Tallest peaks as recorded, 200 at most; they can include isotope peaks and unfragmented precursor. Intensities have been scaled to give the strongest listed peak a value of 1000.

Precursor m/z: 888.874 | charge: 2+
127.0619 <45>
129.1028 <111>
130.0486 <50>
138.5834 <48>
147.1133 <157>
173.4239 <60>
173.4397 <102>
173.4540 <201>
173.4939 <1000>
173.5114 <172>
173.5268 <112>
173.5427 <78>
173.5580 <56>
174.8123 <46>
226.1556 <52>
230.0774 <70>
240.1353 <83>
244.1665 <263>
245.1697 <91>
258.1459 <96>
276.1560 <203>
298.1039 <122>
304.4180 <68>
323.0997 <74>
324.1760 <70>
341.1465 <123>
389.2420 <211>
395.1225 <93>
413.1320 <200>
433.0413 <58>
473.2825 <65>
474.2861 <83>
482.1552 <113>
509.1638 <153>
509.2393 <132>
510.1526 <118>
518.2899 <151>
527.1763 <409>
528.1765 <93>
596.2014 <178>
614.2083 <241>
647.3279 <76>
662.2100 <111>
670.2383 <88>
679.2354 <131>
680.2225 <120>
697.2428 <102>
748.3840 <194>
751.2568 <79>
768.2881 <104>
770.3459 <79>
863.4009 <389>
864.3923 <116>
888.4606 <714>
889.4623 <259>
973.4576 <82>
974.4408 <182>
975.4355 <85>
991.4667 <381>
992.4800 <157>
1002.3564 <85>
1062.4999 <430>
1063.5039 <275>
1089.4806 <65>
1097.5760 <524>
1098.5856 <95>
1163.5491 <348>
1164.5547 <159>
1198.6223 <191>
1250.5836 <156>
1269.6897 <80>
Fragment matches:
y1 +K: 147.1133
y2 +E: 276.1560
y3 +L: 389.2420
y4 +E: 518.2899
y5 +E: 647.3279
y6 +T: 748.3840
y7 +D: 863.4009
y8 +Q: 991.4667
y9 +A: 1062.4999
y10 +T: 1163.5491
y11 +S: 1250.5836
b3 +[Gln->pyro-Glu]-QGE: 298.1039
b4 +D: 413.1320
b5 +N: 527.1763
b6 +S: 614.2083
y1-H2O: 129.1028
y2-H2O: 258.1459
y8-H2O: 973.4576
y8-NH3: 974.4408
b4-H2O: 395.1225
b5-H2O: 509.1638
b5-NH3: 510.1526
b6-H2O: 596.2014
b7-H2O: 697.2428
b8-H2O: 768.2881
int. DN: 230.0774
b5 13C: 528.1765
y8-NH3 13C: 975.4355
y9 13C: 1063.5039
y10 13C: 1164.5547
Peptide call: [Gln->pyro-Glu]-QGEDNSTAQDTEELEK
Certainty: confident, 99%
PTMs: cyclisation to pyroglutamate on the N-terminus
Backbone bonds with an ion: 13 of 15
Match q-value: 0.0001
Protein match: Protein LYRIC (MTDH, Q86UE4)
Residues: 452-467
Taxon: Homo sapiens
Observed mass: 1775.733 Da
Residues the ladder does not order: Q1-E3

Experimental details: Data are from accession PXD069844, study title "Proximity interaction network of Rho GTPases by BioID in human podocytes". The biological material was derived from Homo sapiens. Experimental condition: material: immortalized podocytes, streptavidin pulldown; treatment: BioID bait Cdc42; genotype: wild type. For digestion, trypsin was used. For these measurements the instrument was Orbitrap Fusion.